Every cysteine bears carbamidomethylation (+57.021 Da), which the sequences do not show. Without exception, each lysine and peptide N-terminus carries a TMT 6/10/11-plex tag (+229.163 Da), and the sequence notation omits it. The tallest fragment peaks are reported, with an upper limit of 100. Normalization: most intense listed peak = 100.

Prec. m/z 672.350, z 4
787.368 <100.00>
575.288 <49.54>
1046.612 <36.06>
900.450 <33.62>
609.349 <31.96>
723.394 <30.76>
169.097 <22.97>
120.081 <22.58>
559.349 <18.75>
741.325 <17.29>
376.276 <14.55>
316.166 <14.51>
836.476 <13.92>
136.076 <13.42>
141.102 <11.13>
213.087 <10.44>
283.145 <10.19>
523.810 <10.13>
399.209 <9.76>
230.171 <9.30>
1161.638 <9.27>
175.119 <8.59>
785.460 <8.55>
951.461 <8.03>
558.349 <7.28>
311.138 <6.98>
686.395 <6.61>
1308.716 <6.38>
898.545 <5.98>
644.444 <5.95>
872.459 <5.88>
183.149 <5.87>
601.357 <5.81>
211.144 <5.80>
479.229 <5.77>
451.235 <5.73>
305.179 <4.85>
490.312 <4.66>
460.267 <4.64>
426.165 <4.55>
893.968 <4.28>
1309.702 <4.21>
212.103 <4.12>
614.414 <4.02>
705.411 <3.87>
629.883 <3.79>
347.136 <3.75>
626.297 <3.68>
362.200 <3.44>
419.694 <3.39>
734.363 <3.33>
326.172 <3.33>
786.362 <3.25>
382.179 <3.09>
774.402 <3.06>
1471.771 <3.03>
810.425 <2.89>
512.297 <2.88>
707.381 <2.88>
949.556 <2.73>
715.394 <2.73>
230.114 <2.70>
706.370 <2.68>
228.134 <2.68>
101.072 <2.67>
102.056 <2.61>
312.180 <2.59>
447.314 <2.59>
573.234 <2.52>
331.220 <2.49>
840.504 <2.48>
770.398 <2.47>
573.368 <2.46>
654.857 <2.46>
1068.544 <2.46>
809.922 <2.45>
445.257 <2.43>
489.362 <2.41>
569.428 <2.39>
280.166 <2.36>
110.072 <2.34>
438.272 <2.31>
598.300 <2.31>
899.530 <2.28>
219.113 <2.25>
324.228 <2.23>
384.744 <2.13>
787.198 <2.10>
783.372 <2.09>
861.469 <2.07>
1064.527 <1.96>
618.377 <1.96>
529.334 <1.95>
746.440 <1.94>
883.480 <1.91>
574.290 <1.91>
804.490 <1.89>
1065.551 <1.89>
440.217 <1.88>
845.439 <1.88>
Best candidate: TEDPDLPAFYFDPLINPISHR, probability 99%
Mods: only the fixed ones
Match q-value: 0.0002
Protein's organism: Rattus norvegicus
Observed mass: 2685.371 Da
Labelled peaks: 787.368 -> b(5); 575.288 -> b(3); 1046.612 -> y(9); 900.450 -> b(6); 609.349 -> y(5); 723.394 -> y(6); 169.097 -> int(PA); 120.081 -> Imm-F; 741.325 -> int(PAFYFD); 316.166 -> int(PAF); 836.476 -> y(7); 136.076 -> Imm-Y; 141.102 -> int(PA-28); 213.087 -> int(DP); 283.145 -> int(FY-28); 523.810 -> y(9)^2+; 399.209 -> y(3); 230.171 -> tag ion; 1161.638 -> y(10); 175.119 -> y(1); 311.138 -> int(FY); 1308.716 -> y(11); 872.459 -> a(6); 183.149 -> int(LP-28); 211.144 -> int(LP); 479.229 -> int(PAFY); 305.179 -> y(5)^2+; 460.267 -> b(2); 426.165 -> int(YFD); 893.968 -> y(15)^2+; 212.103 -> int(NP); 626.297 -> int(PAFYF); 362.200 -> y(6)^2+; 326.172 -> int(PDL); 382.179 -> y(3)-17; 1471.771 -> y(12); 810.425 -> y(13)^2+ M+1; 512.297 -> y(4); 949.556 -> y(8); 706.370 -> y(6)-17; 228.134 -> int(IN); 102.056 -> Imm-E; 312.180 -> y(2); 573.234 -> int(FYFD); 331.220 -> b(1); 654.857 -> y(11)^2+; 1068.544 -> b(8); 809.922 -> y(13)^2+; 110.072 -> Imm-H; 438.272 -> int(PLIN); 219.113 -> int(AF); 324.228 -> int(PLI); 845.439 -> y(14)^2+

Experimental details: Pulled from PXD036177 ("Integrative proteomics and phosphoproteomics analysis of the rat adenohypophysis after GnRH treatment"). The sample was prepared from Rattus norvegicus. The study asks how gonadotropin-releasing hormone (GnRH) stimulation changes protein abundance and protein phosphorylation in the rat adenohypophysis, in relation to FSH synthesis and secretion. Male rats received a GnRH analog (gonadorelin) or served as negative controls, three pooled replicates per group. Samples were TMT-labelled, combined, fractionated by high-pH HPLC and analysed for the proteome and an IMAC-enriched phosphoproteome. Sample conditions: material: adenohypophysis; multiplexed conditions: negative control and GnRH (gonadorelin) treated. The proteins underwent trypsin digestion. Fragmentation was carried out by HCD, with Q Exactive HF as the instrument.